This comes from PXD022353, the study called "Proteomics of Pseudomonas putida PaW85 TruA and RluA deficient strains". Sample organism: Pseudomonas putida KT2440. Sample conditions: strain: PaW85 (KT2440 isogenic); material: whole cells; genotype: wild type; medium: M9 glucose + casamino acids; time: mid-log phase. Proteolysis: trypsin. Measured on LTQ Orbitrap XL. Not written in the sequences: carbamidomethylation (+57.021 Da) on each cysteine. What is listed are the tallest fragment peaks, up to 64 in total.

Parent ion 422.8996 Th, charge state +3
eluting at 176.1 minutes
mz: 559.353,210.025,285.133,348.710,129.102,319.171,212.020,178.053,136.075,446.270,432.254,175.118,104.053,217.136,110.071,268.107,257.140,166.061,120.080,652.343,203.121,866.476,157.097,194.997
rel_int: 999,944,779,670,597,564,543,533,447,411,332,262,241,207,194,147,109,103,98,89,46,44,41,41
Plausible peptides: {"GVMILTGYLGSR": "near certain"}
Share of listed intensity explained: 31%; Protein match: endopeptidase La (PP_0680, Q88Q18); Residues: 616-627; Precursor neutral mass: 1265.677 Da; Order not shown by the fragments: G1-V2, M3-I4, L5-T6, G7-Y8, G10-S11
Matched peaks:
y1 +R: 175.118
y3 +GS: 319.171
y4 +L: 432.254
y6 +GY: 652.343
y8 +LT: 866.476
b2 +GV: 157.097
a2: 129.102
imm M: 104.053
imm Y: 136.075